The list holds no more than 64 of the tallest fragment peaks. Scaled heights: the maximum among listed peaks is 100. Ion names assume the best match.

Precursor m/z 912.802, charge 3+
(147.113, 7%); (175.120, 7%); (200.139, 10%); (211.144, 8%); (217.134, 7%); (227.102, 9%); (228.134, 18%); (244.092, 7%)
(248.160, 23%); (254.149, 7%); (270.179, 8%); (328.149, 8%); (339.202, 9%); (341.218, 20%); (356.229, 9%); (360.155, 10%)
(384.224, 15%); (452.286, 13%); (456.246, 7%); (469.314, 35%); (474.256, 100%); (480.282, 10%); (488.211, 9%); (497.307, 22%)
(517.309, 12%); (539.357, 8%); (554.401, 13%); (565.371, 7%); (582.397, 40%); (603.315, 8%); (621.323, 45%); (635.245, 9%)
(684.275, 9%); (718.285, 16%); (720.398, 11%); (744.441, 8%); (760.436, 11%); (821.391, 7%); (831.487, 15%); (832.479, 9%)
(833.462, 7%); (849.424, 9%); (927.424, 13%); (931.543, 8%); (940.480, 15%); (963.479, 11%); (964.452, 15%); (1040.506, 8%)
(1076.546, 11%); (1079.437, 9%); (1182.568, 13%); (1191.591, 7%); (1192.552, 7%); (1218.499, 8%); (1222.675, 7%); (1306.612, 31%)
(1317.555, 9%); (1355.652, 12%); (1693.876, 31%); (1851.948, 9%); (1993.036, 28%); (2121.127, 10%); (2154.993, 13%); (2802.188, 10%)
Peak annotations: 474.256 [y4+], 621.323 [y5+], 582.397 [b5+], 469.314 [b4+], 1306.612 [y11+], 248.160 [y2+], 341.218 [internal-NII], 228.134 [internal-NI], 1182.568 [y20-NH3++], 554.401 [a5+], 452.286 [b4-NH3+], 2154.993 [y18+], 963.479 [y8+], 720.398 [y6+], 360.155 [internal-PFD], 200.139 [internal-NI-CO], 488.211 [internal-PFDQ], 356.229 [b3+], 635.245 [internal-PFDQM(ox)], 339.202 [b3-NH3+], 849.424 [y7+], 227.102 [internal-PE], 211.144 [internal-IP], 328.149 [internal-PET], 603.315 [y5-H2O+], 565.371 [b5-NH3+], 456.246 [y4-H2O+], 244.092 [internal-DQ], 147.113 [y1+], 1191.591 [y10+]
Ranking:
#1 IKNIIPFDQM(ox)TIDDLNEVFPETK	0.98
Modifications: oxidation on M10
Molecular formula: C123H194N28O40S
Theoretical neutral mass: 2735.3728 Da
Cleavages seen: 12 of 22
From protein: ATP synthase peripheral stalk subunit d, mitochondrial (Atp5pd, G3GTF9)
Position in protein: 122-144
Organism: Cricetulus griseus
Neutral mass: 2735.384 Da
Order not fixed by the main ion series: I1-N3, P6-I12, D14-L15, P20-E21

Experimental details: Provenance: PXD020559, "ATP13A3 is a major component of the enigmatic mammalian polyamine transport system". organism=Cricetulus griseus. Recorded for this sample: strain: CHO cells; material: cells; extract: membrane fraction. Proteins were subjected to digestion with trypsin. MS/MS acquired on Q Exactive HF. The peak lists were processed by MaxQuant, which moves fragments of known charge to their 1+ m/z.